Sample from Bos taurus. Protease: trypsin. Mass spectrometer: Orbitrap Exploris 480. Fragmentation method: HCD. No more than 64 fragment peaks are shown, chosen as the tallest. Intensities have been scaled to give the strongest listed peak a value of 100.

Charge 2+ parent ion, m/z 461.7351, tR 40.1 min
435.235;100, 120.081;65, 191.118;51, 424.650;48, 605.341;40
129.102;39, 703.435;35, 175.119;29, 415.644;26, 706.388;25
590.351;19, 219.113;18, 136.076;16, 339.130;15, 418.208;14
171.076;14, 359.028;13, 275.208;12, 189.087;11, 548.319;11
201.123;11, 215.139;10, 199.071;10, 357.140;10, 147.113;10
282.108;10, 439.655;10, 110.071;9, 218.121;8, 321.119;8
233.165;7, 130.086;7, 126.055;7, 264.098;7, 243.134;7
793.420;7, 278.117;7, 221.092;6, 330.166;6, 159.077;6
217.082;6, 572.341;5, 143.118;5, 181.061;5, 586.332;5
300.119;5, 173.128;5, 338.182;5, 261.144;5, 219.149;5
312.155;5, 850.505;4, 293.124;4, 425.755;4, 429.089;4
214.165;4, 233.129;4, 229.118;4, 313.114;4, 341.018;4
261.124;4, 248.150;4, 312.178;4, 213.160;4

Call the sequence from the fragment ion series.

The neutral mass calculated from the precursor m/z 461.7351 and charge 2+ is 921.456 Da.

For the y series, read from the C-terminus and start from water plus a proton (19.018):
y1 175.119: +156.101 = R
y2 338.182: +163.063 = Y
y3 435.235: +97.053 = P
y4 548.319: +113.084 = L/I
y5 605.341: +57.022 = G
y6 706.388: +101.047 = T
y7 793.420: +87.032 = S
From the final y ion to the whole peptide (MH+): 129.04 = E

The peptide in the match is ESTGLPYR, at 921.456 Da by calculation. The mass differences alone cannot distinguish L from I.

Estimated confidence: almost certain
Assigned peaks:
136.076	imm. Y
175.119	y(1)
189.087	a(2)
199.071	b(2)-H2O
217.082	b(2)
300.119	b(3)-H2O
338.182	y(2)
357.140	b(4)-H2O
418.208	y(3)-NH3
435.235	y(3)
548.319	y(4)
605.341	y(5)
706.388	y(6)
793.420	y(7)